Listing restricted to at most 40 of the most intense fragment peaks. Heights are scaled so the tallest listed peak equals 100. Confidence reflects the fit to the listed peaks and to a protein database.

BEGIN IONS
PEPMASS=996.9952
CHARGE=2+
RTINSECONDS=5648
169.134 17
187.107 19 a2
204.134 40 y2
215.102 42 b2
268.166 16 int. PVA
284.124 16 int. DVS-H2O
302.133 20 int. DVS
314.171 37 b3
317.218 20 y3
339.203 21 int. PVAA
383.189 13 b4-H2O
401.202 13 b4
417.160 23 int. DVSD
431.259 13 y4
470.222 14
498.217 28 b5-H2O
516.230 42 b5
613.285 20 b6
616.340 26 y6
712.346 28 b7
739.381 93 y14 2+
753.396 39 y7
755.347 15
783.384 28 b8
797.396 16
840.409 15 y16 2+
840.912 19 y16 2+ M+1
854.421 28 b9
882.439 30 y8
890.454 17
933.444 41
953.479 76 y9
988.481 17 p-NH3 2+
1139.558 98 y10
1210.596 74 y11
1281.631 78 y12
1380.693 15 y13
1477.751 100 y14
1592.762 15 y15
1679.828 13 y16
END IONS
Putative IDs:
  VDVSDPVAAWAEHNANLGK, near certain
Modifications: none
Molecular formula: C87H133N25O29
Error: +2.9 ppm
Residues the ladder does not order: V1-D2, N14-A15, G18-K19

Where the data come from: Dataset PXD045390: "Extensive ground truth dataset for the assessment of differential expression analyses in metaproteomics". Cleaved with trypsin. The instrument was Orbitrap Exploris 480, and the fragmentation method was HCD.